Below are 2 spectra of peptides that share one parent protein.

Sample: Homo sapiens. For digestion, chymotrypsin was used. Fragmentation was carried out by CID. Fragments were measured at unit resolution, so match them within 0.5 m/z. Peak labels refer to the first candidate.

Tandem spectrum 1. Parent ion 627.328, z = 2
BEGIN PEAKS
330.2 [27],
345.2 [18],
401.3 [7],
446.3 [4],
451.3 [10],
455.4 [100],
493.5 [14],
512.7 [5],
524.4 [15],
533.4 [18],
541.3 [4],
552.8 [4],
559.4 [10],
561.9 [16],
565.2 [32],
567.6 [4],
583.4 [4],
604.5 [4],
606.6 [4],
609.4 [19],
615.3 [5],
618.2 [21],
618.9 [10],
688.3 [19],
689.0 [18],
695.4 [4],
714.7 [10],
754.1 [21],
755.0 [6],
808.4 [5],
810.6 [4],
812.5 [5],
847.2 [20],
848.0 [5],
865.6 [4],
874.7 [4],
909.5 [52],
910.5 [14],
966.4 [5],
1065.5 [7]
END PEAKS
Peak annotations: 446.3 (y(5)), 559.4 (y(6)), 812.5 (y(8)), 909.5 (y(9)), 455.4 (y(9)^2), 512.7 (y(10)^2), 345.2 (b(4)), 695.4 (b(7)), 808.4 (b(8)), 966.4 (b(10)), 1065.5 (b(11)), 533.4 (b(11)^2), 561.9 (b(12)^2), 618.2 (parent-H2O^2), 910.5 (y(9)+i)
Candidates, best first:
1. DGGDPPRLGTVGL (confidence 0.99)

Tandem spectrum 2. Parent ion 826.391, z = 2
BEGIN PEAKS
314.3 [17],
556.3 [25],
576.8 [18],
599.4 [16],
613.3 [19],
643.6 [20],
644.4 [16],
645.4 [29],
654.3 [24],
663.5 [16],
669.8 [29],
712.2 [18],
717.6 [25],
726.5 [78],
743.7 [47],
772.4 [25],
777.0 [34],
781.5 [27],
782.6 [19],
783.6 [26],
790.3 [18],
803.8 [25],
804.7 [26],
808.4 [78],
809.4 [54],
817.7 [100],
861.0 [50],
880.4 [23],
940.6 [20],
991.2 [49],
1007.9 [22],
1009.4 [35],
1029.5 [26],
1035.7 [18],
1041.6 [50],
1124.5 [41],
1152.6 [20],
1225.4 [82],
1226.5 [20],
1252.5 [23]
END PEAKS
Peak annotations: 880.4 (y(7)), 1009.4 (y(8)), 1124.5 (y(9)), 1225.4 (y(10)), 613.3 (y(10)^2), 669.8 (y(11)^2), 726.5 (y(12)^2), 314.3 (b(3)), 772.4 (b(7)), 1252.5 (b(11)), 817.7 (parent-H2O^2), 1226.5 (y(10)+i)
Candidates, best first:
1. TVLITDENDNHPHF (confidence 0.99)

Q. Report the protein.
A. Protocadherin-19 (PCDH19, Q8TAB3).

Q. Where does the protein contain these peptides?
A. DGGDPPRLGTVGL (212-224), TVLITDENDNHPHF (440-453).

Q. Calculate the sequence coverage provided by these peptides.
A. 27/1148 residues (2%).